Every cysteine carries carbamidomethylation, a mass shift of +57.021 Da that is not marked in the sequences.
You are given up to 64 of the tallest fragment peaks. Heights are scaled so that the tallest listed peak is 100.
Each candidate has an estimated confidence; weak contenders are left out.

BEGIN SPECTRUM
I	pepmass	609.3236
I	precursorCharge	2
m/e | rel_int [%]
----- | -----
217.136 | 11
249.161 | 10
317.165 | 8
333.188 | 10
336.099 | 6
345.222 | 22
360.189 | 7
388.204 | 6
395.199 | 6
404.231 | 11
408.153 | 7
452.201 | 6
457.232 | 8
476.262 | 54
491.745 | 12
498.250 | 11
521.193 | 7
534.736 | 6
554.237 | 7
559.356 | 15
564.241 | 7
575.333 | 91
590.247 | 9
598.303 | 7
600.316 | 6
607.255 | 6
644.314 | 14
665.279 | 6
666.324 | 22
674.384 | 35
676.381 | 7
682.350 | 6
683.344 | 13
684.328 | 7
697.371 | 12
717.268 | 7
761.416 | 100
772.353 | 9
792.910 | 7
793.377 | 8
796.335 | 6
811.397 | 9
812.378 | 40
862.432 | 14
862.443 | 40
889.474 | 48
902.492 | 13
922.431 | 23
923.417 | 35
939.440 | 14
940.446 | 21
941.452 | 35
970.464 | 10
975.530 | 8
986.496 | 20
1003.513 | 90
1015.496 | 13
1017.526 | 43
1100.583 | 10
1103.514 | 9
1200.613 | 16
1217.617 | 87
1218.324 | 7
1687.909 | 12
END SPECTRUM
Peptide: TLNQWVMGIR
Chance of being right: 0.99
Other possibilities: nothing close
PTMs: none
Elemental formula: C54H88N16O14S
Precursor error: -4.9 ppm
Share of listed intensity explained: 36%
Backbone bonds with an ion: 6 of 9
Protein match: Amyloid beta A4 precursor protein-binding family B member 1-interacting protein (APBB1IP, Q7Z5R6)
Taxon: Homo sapiens
Order not fixed by the main ion series: T1-L2, G8-R10
Fragment matches: 345.222: y3 | 457.232: b4 | 476.262: y4 | 575.333: y5 | 600.316: parent-H2O(2+) | 761.416: y6 | 889.474: y7 | 986.496: y8-NH3 | 1003.513: y8

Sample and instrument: In terms of species, the sample is from Homo sapiens. Proteolysis was carried out with trypsin. Measured on timsTOF Pro. Peaks come from MaxQuant's processed lists, in which most multiply charged fragments are given as 1+.